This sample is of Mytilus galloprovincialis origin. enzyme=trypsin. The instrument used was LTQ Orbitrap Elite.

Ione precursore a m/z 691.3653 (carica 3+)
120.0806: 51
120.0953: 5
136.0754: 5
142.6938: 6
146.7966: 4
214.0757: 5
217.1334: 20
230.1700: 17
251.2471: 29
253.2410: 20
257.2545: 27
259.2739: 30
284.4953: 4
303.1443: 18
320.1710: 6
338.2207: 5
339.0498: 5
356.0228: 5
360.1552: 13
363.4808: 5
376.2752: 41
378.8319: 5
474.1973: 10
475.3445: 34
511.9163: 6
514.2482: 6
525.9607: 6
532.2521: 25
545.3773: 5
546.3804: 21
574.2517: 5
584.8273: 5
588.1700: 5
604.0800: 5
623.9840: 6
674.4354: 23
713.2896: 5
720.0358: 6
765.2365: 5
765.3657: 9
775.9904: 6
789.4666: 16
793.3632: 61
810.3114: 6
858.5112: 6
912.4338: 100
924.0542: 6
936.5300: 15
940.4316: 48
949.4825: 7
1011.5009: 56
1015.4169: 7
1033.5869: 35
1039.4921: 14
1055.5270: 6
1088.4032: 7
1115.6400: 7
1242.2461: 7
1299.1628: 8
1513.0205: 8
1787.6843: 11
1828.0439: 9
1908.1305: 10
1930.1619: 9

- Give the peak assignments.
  [(376.2752, "y1"), (475.3445, "y2"), (546.3804, "y3"), (674.4354, "y4"), (789.4666, "y5"), (936.5300, "y6"), (1033.5869, "y7"), (320.1710, "b2"), (532.2521, "b4"), (793.3632, "b6"), (940.4316, "b7"), (1039.4921, "b8"), (1115.6400, "y8-NH3"), (303.1443, "b2-NH3"), (765.3657, "a6"), (912.4338, "a7"), (1011.5009, "a8"), (360.1552, "int. PDF"), (474.1973, "int. PDFN"), (120.0806, "F immonium"), (136.0754, "Y immonium"), (230.1700, "tag ion")]

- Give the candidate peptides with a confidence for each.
  YRPDFNFVPFDQAVK(+229.16)
Match probability: 0.99
Other candidates: nothing close

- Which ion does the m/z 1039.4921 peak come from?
  m/z 1039.4921 is labelled b8, which refers to the first 8 residues (YRPDFNFV), charge 1+.

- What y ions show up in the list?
  y1, y2, y3, y4, y5, y6 and y7.

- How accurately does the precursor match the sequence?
  The error is +0.5 ppm relative to the theoretical m/z of 691.3649.

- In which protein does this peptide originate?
  GDP-L-fucose synthase (MGAL_10B027456, A0A8B6CCQ1), residues 289 to 303.